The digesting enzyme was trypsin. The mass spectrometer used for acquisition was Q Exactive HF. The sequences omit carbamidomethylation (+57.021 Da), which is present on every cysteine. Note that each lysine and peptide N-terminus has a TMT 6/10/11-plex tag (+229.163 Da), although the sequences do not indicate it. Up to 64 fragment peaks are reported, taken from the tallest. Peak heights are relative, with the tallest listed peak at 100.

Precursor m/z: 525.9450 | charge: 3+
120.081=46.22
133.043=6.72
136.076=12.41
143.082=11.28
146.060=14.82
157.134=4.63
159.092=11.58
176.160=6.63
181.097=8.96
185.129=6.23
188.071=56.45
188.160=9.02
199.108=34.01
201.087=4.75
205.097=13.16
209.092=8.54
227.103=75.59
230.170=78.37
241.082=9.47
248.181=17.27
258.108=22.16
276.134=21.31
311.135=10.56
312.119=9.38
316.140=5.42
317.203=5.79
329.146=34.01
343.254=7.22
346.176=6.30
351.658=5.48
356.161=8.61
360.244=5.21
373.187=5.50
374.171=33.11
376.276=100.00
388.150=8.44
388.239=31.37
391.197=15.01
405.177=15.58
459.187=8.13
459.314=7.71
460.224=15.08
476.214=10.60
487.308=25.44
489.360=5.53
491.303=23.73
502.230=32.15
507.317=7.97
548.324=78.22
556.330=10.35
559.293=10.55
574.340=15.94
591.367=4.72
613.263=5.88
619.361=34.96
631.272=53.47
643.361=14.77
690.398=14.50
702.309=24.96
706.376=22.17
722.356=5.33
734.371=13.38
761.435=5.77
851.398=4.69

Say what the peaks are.
y1 376.276
intact tag 230.170
immonium F 120.081
b2 460.224
immonium Y 136.076
b3 559.293
y2 507.317
a1 317.203
b4 722.356
b5 851.398

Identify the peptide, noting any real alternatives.
DDVYEAFMK
Confidence: firm